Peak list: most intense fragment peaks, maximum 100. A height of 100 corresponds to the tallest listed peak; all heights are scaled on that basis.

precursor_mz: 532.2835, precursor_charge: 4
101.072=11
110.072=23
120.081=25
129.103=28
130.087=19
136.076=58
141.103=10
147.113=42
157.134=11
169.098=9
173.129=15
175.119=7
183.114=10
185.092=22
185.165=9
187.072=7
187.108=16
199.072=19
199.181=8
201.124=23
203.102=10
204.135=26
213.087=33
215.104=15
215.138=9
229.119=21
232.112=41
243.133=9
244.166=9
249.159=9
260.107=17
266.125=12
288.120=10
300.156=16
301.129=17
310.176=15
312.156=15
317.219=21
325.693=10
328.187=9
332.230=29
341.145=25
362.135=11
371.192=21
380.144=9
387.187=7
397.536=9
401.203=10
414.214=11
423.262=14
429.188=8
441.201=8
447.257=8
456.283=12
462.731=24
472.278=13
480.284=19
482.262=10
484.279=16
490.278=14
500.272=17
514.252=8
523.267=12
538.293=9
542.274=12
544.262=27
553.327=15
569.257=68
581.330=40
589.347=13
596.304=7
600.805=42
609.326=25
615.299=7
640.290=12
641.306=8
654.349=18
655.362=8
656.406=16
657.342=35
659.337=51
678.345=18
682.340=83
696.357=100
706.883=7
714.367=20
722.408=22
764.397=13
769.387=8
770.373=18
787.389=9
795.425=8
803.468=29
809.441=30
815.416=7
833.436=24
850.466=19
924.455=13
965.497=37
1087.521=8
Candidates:
1) VTEGLVDVILYHQPDDK(cam)K, probability 0.75
Ion assignments: 101.072 [Q immonium] | 110.072 [H immonium] | 129.103 [y(1)-H2O] | 130.087 [y(1)-NH3] | 136.076 [Y immonium] | 147.113 [y(1)] | 173.129 [a(2)] | 183.114 [b(2)-H2O] | 201.124 [b(2)] | 288.120 [internal TEG] | 300.156 [internal EGL] | 312.156 [b(3)-H2O] | 328.187 [internal LVD] | 332.230 [y(2)] | 341.145 [internal QPD] | 387.187 [b(4)] | 401.203 [internal TEGL] | 414.214 [internal LYH] | 429.188 [internal YHQ] | 447.257 [y(3)] | 462.731 [y(7)^2+] | 472.278 [a(5)] | 482.262 [b(5)-H2O] | 500.272 [b(5)] | 542.274 [internal LYHQ] | 544.262 [y(8)^2+] | 581.330 [b(6)-H2O] | 600.805 [y(9)^2+] | 657.342 [y(10)^2+] | 659.337 [y(5)] | 696.357 [b(7)-H2O] | 706.883 [y(11)^2+] | 714.367 [b(7)] | 764.397 [y(12)^2+] | 769.387 [y(6)-H2O] | 770.373 [y(6)-NH3] | 787.389 [y(6)] | 795.425 [b(8)-H2O] | 924.455 [y(7)] | 1087.521 [y(8)]

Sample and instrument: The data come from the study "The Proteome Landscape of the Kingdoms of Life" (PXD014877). Protease for the digest: trypsin. Mass spectrometer: Q Exactive. Fragmentation method: HCD.